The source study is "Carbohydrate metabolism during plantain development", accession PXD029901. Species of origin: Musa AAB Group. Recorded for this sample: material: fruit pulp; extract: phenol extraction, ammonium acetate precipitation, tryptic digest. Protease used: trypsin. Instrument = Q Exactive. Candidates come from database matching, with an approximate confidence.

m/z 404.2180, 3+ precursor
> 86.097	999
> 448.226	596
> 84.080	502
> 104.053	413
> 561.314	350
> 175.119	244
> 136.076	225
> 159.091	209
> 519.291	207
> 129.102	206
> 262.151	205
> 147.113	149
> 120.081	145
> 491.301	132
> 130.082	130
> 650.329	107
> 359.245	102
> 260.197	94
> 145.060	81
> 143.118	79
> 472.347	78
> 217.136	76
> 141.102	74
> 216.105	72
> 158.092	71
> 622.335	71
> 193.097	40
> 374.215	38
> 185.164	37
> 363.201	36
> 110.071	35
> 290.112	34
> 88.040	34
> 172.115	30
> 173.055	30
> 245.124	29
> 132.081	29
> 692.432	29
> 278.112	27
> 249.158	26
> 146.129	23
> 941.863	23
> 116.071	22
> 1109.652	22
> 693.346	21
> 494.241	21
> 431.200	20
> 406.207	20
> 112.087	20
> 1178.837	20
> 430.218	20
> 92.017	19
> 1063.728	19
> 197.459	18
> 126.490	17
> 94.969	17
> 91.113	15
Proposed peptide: KYGGIMLWSR, 65%; else KYGGIMIWSR, 30%
Mass alone cannot separate the I and L versions.
Observed mass: 1209.632 Da
Fragment annotation under the best match:
| m/z | ion |
|---|---|
| 175.119 | y1 |
| 262.151 | y2 |
| 448.226 | y3 |
| 561.314 | y4 |
| 406.207 | b4 |
| 519.291 | b5 |
| 650.329 | b6 |
| 158.092 | y1-NH3 |
| 245.124 | y2-NH3 |
| 430.218 | y3-H2O |
| 431.200 | y3-NH3 |
| 216.105 | y3-NH3²⁺ |
| 622.335 | a6 |
| 278.112 | int YGG |
| 84.080 | immonium K-NH3 |
| 86.097 | immonium L/I |
| 104.053 | immonium M |
| 112.087 | immonium R-NH3 |
| 136.076 | immonium Y |
| 159.091 | immonium W |